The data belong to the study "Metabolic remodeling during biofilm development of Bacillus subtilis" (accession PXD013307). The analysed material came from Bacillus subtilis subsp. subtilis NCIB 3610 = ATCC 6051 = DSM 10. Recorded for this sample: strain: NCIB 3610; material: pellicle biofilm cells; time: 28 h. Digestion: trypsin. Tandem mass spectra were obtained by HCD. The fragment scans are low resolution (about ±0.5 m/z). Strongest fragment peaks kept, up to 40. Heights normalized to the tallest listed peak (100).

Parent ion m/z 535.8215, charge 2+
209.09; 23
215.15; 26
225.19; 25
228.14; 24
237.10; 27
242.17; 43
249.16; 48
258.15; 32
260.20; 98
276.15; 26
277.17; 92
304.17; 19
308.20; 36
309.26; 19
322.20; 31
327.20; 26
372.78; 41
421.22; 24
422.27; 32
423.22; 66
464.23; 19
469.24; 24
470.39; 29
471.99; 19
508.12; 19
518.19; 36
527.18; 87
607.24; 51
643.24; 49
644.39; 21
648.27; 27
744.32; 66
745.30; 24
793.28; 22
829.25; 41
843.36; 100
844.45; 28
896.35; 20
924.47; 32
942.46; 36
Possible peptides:
1. KVVHAIFEK | 99%
PTMs: none; Share of listed intensity explained: 42%; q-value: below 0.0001; Source protein: Uncharacterized protein YbxB (ybxB, P37872); Observed mass: 1069.628 Da; Order taken from the database: A5-I6
Explained peaks:
228.14 b2
276.15 y2
304.17 y5(2+)
327.20 b3
372.78 y6(2+)
422.27 y7(2+)
423.22 y3
464.23 b4
471.99 y8(2+)
607.24 y5
648.27 b6
744.32 y6
745.30 y6 iso1
843.36 y7
844.45 y7 iso1
924.47 b8
942.46 y8